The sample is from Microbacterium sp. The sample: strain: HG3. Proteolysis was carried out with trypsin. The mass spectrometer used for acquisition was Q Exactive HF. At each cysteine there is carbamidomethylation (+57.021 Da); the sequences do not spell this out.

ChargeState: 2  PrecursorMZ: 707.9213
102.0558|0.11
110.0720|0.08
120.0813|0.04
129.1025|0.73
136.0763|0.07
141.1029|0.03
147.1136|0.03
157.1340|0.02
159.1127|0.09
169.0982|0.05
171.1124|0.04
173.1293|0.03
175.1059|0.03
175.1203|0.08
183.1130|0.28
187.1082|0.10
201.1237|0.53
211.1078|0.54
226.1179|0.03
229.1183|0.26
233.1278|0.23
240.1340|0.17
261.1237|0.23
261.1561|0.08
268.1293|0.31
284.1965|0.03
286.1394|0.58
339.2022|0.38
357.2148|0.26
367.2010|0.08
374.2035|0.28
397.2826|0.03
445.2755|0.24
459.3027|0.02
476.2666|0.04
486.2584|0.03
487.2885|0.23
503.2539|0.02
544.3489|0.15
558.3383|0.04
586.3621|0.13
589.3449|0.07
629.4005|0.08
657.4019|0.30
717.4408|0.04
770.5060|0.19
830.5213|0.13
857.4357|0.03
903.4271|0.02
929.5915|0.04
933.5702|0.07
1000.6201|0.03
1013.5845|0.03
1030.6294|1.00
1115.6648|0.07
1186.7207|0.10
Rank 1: SVLDAVLKLPGFR
Match probability: 90%
Modified residues: none | Elemental formula: C66H111N17O17 | Theoretical neutral mass: 1413.8344 Da | Explained intensity: 9% | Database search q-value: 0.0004 | Measured neutral mass: 1413.828 Da | Stretches of unproven order: S1-V2, P10-F12
Explained peaks: [(120.0813, "Imm-F"), (159.1127, "a2"), (169.0982, "b2-H2O"), (175.1203, "y1"), (187.1082, "b2"), (476.2666, "y4"), (486.2584, "b5"), (558.3383, "y10 2+"), (589.3449, "y5"), (717.4408, "y6"), (830.5213, "y7"), (929.5915, "y8"), (1000.6201, "y9"), (1115.6648, "y10")]